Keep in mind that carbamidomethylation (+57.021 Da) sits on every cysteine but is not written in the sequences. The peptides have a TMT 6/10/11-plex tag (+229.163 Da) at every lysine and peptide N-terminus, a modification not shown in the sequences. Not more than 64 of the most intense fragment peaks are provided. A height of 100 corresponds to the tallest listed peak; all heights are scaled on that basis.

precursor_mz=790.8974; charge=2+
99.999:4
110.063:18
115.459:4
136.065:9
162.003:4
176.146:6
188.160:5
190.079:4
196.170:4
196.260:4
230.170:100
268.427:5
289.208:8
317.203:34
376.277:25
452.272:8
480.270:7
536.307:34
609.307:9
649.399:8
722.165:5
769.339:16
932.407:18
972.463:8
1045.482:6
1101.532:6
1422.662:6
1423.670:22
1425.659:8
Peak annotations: 376.28 -> y1 +K, 536.31 -> y2 +C, 649.40 -> y3 +I, 1101.53 -> y6 +ECY, 317.20 -> b1 +S, 480.27 -> b2 +Y, 609.31 -> b3 +E, 769.34 -> b4 +C, 932.41 -> b5 +Y, 1045.48 -> b6 +I, 289.21 -> a1, 452.27 -> a2, 230.17 -> intact tag
Possible peptides:
1) SYECYICK	0.99
Calculated monoisotopic mass: 1579.7780 Da
Explained intensity: 70%
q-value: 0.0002
Protein match: Zinc finger and BTB domain-containing protein 20 (ZBTB20, Q9HC78)
Residues: 661-668
Taxon: Homo sapiens
Order not fixed by the main ion series: none

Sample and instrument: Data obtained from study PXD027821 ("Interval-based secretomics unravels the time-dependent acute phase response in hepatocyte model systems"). The origin of the sample is Homo sapiens. The study measures time-resolved protein secretion of the hepatocyte cell lines HepG2 and HepaRG after acute-phase stimulation with IL1b or IL6, using short serum-free collection windows over several days. It also tests ADAM and matrix metalloprotease inhibitors, such as TAPI-0, for their effect on cell surface shedding. Samples were multiplexed with TMT labels. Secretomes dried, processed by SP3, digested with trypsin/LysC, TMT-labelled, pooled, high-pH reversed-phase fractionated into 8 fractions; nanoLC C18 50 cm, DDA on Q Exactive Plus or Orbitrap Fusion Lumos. Experimental condition: material: secretome (cell culture supernatant). Proteins were subjected to digestion with trypsin.